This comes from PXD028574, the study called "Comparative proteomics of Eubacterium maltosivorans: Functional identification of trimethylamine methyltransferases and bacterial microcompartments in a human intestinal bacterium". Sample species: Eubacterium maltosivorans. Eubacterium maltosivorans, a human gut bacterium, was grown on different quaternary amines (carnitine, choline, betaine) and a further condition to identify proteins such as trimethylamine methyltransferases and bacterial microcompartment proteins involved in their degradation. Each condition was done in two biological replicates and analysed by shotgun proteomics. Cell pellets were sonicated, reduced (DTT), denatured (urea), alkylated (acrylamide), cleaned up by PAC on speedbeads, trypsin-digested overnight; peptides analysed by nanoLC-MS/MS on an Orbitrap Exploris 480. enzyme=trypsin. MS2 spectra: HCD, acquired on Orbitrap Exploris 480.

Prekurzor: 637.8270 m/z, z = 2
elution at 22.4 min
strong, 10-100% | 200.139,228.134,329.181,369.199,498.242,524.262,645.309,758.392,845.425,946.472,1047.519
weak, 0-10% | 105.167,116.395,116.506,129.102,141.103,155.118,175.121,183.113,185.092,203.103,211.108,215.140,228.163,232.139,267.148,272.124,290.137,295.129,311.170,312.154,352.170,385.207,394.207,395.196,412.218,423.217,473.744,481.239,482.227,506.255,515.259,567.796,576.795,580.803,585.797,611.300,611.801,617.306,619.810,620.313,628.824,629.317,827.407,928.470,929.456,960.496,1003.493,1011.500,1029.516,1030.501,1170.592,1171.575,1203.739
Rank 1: NLTTSLFEHGR [99%]
Modified residues: none
Monoisotopic mass: 1273.6415 Da
Backbone bonds with an ion: 10 of 10
Protein: Large ribosomal subunit protein bL17 (rplQ, A0A4P9C891)
Protein's organism: Eubacterium maltosivorans
Neutral mass: 1273.639 Da
Stretches of unproven order: none
Ions assigned: 1047.519: y9; 200.139: a2; 946.472: y8; 845.425: y7; 645.309: y5; 228.134: b2; 758.392: y6; 524.262: y9^2; 369.199: y3; 498.242: y4; 329.181: b3; 232.139: y2; 628.824: parent-H2O^2; 473.744: y8^2; 629.317: parent-NH3^2; 580.803: y10^2; 185.092: internal TT-H2O; 311.170: b3-H2O; 515.259: y9-H2O^2; 412.218: b4-H2O; 1030.501: y9-NH3; 423.217: y7^2; 1029.516: y9-H2O; 211.108: b2-NH3; 928.470: y8-H2O; 175.121: y1; 827.407: y7-H2O; 203.103: internal TT; 352.170: y3-NH3; 215.140: internal LT; 312.154: b3-NH3